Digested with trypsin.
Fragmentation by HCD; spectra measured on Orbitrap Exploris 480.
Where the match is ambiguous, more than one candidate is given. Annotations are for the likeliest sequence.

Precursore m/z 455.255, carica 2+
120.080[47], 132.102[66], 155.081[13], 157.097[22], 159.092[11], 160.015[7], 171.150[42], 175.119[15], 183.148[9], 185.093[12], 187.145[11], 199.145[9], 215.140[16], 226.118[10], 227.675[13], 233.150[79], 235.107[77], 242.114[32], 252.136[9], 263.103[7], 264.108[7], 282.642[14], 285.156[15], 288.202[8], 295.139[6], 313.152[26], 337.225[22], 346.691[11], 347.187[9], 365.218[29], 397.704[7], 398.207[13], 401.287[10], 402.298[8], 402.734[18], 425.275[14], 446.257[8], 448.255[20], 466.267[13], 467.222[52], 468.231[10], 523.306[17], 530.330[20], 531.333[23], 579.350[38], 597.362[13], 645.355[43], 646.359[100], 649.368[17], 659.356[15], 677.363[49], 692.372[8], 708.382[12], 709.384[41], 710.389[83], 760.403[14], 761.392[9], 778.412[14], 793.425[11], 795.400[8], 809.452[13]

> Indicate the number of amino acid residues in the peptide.
Residues: 10.

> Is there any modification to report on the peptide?
Negative.

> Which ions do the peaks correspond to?
132.10 is y1; 233.15 is y2; 597.36 is y6; 185.09 is b2; 242.11 is b3; 313.15 is b4; 467.22 is b6; 677.36 is b8; 778.41 is b9; 215.14 is y2-H2O; 425.28 is y4-H2O; 579.35 is y6-H2O; 295.14 is b4-H2O; 659.36 is b8-H2O; 760.40 is b9-H2O; 157.10 is a2; 285.16 is a4; 649.37 is a8; 226.12 is int. PGA; 252.14 is int. PGP; 365.22 is int. PGPL; 466.27 is int. PGPLT

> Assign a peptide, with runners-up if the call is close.
SPGAPGPLTL (confidence 99%)

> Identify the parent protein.
Zyxin (ZYX, Q15942), residues 344 to 353.

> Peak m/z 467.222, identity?
You are looking at b6 at m/z 467.222, which corresponds to the first 6 residues (SPGAPG), charge 1+.

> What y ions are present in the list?
y1, y2 and y6.